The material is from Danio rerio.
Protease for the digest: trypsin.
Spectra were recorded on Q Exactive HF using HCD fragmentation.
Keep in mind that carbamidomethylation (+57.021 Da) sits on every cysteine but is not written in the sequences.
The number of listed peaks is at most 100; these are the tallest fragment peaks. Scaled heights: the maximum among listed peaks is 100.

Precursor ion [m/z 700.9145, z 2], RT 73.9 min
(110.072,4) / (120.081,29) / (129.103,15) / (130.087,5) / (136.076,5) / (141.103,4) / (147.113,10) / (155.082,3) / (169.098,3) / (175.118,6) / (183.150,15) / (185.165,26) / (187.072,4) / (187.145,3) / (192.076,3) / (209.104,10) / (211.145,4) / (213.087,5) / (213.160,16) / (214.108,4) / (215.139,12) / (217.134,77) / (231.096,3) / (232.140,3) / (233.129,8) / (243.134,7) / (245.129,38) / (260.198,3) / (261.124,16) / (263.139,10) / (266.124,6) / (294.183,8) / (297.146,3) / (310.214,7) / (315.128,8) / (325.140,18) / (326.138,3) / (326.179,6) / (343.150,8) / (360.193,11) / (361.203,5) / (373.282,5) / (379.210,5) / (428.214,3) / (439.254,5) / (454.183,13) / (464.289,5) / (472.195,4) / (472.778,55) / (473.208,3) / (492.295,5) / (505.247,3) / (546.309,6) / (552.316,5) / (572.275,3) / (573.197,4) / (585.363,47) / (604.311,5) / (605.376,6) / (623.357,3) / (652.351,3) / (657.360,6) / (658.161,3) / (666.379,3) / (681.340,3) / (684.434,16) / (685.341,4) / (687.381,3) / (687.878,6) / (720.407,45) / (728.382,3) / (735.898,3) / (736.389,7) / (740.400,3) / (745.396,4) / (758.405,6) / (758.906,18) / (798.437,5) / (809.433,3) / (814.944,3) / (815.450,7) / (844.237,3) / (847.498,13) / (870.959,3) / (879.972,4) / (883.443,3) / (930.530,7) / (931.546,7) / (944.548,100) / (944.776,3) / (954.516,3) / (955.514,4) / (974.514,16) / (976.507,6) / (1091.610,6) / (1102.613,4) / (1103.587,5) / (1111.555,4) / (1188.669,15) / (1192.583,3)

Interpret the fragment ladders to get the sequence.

For the precursor at m/z 700.9145 in charge state 2+, the neutral mass is 1399.814 Da.

y ladder, starting at 19.018 for water plus a proton, read from the C-terminus:
y1 147.113: +128.095 = K
y2 260.198: +113.085 = L/I
y3 373.282: +113.084 = L/I
y5 585.363: +212.081 = a mass that would fit D + P
y6 684.434: +99.071 = V
y7 847.498: +163.064 = Y
y8 944.548: +97.050 = P
y9 1091.610: +147.062 = F
y10 1188.669: +97.059 = P
Beyond the last y ion, up to the whole peptide (MH+): 212.15 = a mass that would fit L/I + V

Starting from a proton (1.007), the b series reads from the N-terminus:
b2 213.160: +212.153 = a mass that would fit L/I + V
b3 310.214: +97.054 = P

That gives <212.153>PFPYV<212.081>LLK; these steps do not settle the rest. L is written for L/I.

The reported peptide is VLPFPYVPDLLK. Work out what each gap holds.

VL weighs 212.152, for the gap of 212.153.
PD weighs 212.080, for the gap of 212.081.
Calculated mass 1399.812 Da; observed 1399.814 Da.

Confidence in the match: 0.99
Marked peaks:
y1: 147.113
y2: 260.198
y3: 373.282
y5: 585.363
y6: 684.434
y7: 847.498
y8: 944.548
y8^2+: 472.778
y9: 1091.610
y9^2+: 546.309
y10: 1188.669
b2: 213.160
b3: 310.214
y1-H2O: 129.103
y1-NH3: 130.087
a2: 185.165
PYV internal: 360.193
PDLL internal: 439.254
PFPY internal: 505.247
PYVPD internal: 572.275
PFPYV internal: 604.311
imm(F): 120.081
imm(Y): 136.076